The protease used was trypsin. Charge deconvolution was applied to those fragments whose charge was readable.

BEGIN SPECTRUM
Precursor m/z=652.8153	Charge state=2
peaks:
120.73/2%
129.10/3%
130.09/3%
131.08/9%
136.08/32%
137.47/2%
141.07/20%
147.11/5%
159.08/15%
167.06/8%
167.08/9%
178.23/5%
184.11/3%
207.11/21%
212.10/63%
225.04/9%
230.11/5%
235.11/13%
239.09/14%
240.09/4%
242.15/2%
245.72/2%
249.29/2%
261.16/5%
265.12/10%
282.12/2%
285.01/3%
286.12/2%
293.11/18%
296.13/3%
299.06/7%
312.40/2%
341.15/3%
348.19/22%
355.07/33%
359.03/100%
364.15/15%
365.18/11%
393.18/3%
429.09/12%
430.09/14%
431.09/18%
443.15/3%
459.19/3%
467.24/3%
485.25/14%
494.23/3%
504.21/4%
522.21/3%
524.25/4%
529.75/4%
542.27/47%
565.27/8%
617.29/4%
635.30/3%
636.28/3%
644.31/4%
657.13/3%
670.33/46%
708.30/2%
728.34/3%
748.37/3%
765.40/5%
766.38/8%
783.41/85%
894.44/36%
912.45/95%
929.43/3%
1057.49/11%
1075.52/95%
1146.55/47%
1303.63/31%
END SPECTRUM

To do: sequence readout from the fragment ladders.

The uncharged mass of the precursor at m/z 652.8153 (2+) is 1303.616 Da.

y series read C-terminus first; origin at water plus a proton (19.018):
y1 147.11: +128.09 = K
y2 261.16: +114.05 = N
y3 348.19: +87.03 = S
y4 485.25: +137.06 = H
y5 542.27: +57.02 = G
y6 670.33: +128.06 = Q
y7 783.41: +113.08 = L/I
y8 912.45: +129.04 = E
y9 1075.52: +163.07 = Y
y10 1146.55: +71.03 = A
Final y -> MH+: 158.07 = maybe A + S, or G + T; order not shown

b series, N-terminal residue first, counted from a proton (1.007):
b2 159.08: +158.07 = maybe A + S, or G + T; order not shown
b3 230.11: +71.03 = A
b4 393.18: +163.07 = Y
b5 522.21: +129.03 = E
b6 635.30: +113.09 = L/I

From these steps alone: {158.07}AYELQGHSNK. Read L as L or I.

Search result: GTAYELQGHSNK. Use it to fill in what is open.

158.07: GT, 158.069 by calculation
Whole peptide: calculated 1303.616 Da, measured 1303.616.

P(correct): 99%
What each peak is:
y1-18	129.10
y1-17	130.09
a2	131.08
imm. Y	136.08
b2-18	141.07
y1	147.11
b2	159.08
int. AY-28	207.11
b3-18	212.10
b3	230.11
int. AY	235.11
int. LQ	242.15
y2	261.16
int. YE-28	265.12
int. GHS	282.12
int. YE	293.11
y3	348.19
int. AYE	364.15
a4	365.18
b4	393.18
y4-18	467.24
y4	485.25
b5-18	504.21
b5	522.21
y5-18	524.25
y9-17^2	529.75
y5	542.27
y10-17^2	565.27
b6-18	617.29
b6	635.30
precursor-17^2	644.31
y6	670.33
y7-18	765.40
y7-17	766.38
y7	783.41
y8-18	894.44
y8	912.45
y9	1075.52
y10	1146.55